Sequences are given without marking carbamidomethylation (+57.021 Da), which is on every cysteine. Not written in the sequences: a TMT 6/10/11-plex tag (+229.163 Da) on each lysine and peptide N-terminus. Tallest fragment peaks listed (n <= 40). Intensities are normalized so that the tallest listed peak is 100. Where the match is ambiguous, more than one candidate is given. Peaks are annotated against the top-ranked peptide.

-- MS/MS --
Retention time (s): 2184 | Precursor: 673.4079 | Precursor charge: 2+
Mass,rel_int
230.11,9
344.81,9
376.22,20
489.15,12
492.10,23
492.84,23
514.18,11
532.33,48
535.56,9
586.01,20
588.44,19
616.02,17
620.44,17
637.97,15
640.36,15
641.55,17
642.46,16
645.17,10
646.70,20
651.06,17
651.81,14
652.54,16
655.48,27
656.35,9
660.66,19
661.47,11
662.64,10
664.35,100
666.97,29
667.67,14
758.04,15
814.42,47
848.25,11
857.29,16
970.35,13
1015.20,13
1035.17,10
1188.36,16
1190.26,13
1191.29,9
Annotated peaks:
y1	376.22
y2	489.15
y3	588.44
y5	814.42
b3	532.33
b6	857.29
b7	970.35
b3-H2O	514.18
p-H2O²⁺	664.35
Peptide candidates:
1. TSNPEVLK: almost certain, 98%
Modifications: only the fixed ones
Monoisotopic mass: 1344.8019 Da
Precursor mass error: -0.5 ppm
Matched intensity: 38%
Precursor neutral mass: 1344.801 Da

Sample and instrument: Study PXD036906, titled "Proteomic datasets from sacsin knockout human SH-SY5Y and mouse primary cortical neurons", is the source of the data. Source organism: Mus musculus. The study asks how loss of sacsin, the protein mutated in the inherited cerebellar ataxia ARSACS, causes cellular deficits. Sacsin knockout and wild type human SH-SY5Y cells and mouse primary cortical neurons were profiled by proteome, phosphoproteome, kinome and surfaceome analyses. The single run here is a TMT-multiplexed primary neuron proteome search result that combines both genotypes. Proteins were digested with trypsin. Acquired with CID fragmentation. Low-resolution MS/MS; allow 0.5 m/z on fragment masses.